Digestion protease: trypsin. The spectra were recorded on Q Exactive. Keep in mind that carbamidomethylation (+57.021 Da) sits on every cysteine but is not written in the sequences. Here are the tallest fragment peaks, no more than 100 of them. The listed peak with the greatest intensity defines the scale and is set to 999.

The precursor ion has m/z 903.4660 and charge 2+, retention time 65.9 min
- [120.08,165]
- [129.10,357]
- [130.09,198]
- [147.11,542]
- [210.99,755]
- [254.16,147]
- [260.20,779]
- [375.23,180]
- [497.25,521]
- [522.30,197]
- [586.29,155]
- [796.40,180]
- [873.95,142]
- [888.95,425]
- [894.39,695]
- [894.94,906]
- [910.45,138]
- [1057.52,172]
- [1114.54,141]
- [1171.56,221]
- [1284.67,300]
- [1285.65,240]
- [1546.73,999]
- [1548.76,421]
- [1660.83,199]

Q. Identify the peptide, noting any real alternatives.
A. RPGADGEIGGFGGLFDLK 0.99

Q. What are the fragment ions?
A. 120.08 = F immonium, 129.10 = y1-18, 130.09 = y1-17, 147.11 = y1, 254.16 = b2, 260.20 = y2, 375.23 = y3, 497.25 = b5, 522.30 = y4, 586.29 = b13^2+, 796.40 = b8, 894.94 = precursor-17^2+, 910.45 = b10, 1057.52 = b11, 1114.54 = b12, 1171.56 = b13, 1546.73 = b16

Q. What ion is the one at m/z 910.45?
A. The peak at m/z 910.45 is b10: the first 10 residues (RPGADGEIGG), charge 1+.